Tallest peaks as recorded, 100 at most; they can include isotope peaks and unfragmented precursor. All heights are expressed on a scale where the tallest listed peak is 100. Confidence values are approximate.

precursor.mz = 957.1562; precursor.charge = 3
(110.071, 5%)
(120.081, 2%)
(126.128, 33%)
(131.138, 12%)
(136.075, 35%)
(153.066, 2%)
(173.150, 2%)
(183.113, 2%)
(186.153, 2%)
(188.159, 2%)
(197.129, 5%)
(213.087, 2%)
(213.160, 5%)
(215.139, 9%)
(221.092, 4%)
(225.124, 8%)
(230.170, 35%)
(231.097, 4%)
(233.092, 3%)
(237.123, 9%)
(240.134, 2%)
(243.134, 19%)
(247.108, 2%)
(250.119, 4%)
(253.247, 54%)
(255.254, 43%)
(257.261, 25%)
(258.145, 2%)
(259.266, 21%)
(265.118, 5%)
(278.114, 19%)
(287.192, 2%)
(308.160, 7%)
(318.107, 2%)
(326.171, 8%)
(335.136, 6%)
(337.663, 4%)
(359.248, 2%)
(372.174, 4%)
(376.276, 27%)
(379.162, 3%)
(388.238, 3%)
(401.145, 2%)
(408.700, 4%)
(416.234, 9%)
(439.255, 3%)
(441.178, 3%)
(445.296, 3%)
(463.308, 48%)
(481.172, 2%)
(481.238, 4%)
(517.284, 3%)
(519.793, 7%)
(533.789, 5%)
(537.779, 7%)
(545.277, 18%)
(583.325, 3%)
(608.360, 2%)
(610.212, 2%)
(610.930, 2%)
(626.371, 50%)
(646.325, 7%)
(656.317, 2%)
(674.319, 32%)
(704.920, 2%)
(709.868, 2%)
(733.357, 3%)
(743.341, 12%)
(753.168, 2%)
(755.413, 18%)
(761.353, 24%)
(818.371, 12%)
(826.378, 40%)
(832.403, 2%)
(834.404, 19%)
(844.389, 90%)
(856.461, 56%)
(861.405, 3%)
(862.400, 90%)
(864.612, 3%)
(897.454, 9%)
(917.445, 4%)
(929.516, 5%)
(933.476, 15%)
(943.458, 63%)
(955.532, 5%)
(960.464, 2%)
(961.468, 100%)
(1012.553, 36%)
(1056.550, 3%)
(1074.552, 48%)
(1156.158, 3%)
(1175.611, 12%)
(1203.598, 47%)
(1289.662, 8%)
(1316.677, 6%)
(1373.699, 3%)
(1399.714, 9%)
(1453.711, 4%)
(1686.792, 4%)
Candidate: [+229.1629]-GEEESTVLELTYNYGVTEYSK[+229.1629], probability 99%
Mods: a TMT 6/10/11-plex tag on the N-terminus and a TMT 6/10/11-plex tag on K21
Chemical formula: C122[13C]8H199N25[15N]2O45
Share of listed intensity explained: 77%
From protein: lactoylglutathione lyase (KIW84_040171, A0A9D5AMM0)
Ion assignments: y1 at 376.276; y2 at 463.308; y3 at 626.371; y4 at 755.413; y5 at 856.461; y6 at 955.532; y7 at 1012.553; y8 at 1175.611; y9 at 1289.662; b1 at 287.192; b2 at 416.234; b3 at 545.277; b4 at 674.319; b5 at 761.353; b6 at 862.400; b7 at 961.468; b8 at 1074.552; b9 at 1203.598; b10 at 1316.677; y1-NH3 at 359.248; y2-H2O at 445.296; y3-H2O at 608.360; b5-H2O at 743.341; b6-H2O at 844.389; b7-H2O at 943.458; b8-H2O at 1056.550; b11-H2O at 1399.714; a2 at 388.238; a3 at 517.284; a4 at 646.325; a5 at 733.357; a6 at 834.404; a7 at 933.476; LT-H2O internal at 197.129; TE-H2O internal at 213.087; VL internal at 213.160; LT internal at 215.139; YG internal at 221.092; LE-H2O internal at 225.124; TE internal at 231.097; TY-CO internal at 237.123; GVT-H2O internal at 240.134; LE internal at 243.134; TY-H2O internal at 247.108; YN-CO internal at 250.119; GVT internal at 258.145; TY internal at 265.118; YN internal at 278.114; NYG internal at 335.136; TYN internal at 379.162; YNY internal at 441.178; immonium Y at 136.075; cleaved tag at 230.170; tag reporter at 126.128; tag reporter at 131.138

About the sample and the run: Organism(s): Lathyrus oleraceus subsp. oleraceus. Sample details: material: seed protein isolate. The protein sample was treated with trypsin for digestion. Instrument for these spectra: Q Exactive.